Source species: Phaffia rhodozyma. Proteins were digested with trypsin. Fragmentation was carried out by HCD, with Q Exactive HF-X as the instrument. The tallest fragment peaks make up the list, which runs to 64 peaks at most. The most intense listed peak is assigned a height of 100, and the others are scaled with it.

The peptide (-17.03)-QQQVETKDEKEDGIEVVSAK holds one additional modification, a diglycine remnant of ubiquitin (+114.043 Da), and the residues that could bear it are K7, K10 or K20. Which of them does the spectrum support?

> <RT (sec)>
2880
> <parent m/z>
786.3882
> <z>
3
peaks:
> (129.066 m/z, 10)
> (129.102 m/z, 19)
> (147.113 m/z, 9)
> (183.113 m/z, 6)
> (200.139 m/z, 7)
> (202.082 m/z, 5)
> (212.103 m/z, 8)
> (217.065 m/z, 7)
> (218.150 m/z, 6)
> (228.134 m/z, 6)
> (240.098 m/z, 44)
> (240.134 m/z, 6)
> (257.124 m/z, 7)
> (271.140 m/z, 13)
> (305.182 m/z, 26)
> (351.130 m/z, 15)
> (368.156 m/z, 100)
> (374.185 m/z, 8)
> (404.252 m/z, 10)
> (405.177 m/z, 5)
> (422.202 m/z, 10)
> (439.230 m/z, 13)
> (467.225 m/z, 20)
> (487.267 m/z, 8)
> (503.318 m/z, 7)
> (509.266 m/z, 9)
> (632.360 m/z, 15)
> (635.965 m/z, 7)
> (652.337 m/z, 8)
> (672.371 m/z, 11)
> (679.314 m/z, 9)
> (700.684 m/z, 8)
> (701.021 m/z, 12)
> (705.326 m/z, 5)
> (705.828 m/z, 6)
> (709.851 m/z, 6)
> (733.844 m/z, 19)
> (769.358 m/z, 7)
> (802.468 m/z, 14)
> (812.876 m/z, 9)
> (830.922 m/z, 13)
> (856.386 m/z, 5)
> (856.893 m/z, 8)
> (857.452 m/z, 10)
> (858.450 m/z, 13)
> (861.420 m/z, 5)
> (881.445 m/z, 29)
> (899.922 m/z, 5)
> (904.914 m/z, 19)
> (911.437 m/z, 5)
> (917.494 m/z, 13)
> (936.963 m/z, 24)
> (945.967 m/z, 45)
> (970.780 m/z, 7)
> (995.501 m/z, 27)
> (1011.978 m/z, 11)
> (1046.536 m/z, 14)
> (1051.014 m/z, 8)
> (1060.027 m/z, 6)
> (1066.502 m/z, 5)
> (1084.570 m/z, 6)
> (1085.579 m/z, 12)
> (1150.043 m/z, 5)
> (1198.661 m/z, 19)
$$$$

Supporting ion data: y12++ at 652.337 and y13++ at 709.851. Fit: K7, not K10. Ion(s) y3 at 305.182, y6 at 632.360 and y8 at 802.468: match for K7, no match for K20. site: K7 | peptide: (-17.03)-QQQVETK(+114.04)DEKEDGIEVVSAK.

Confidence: strong
Explained peaks: 368.156 b3, 945.967 y16++, 240.098 b2, 881.445 y15++, 995.501 y17++, 305.182 y3, 936.963 y16-H2O++, 467.225 b4, 129.102 y1-H2O, 632.360 y6, 351.130 b3-NH3, 802.468 y8, 1046.536 y10, 439.230 a4, 917.494 y9, 830.922 y14++, 404.252 y4, 147.113 y1, 212.103 a2, 652.337 y12++, 1051.014 y18-NH3++, 257.124 QQ internal, 200.139 y2-H2O, 503.318 y5, 709.851 y13++, 228.134 QV internal, 218.150 y2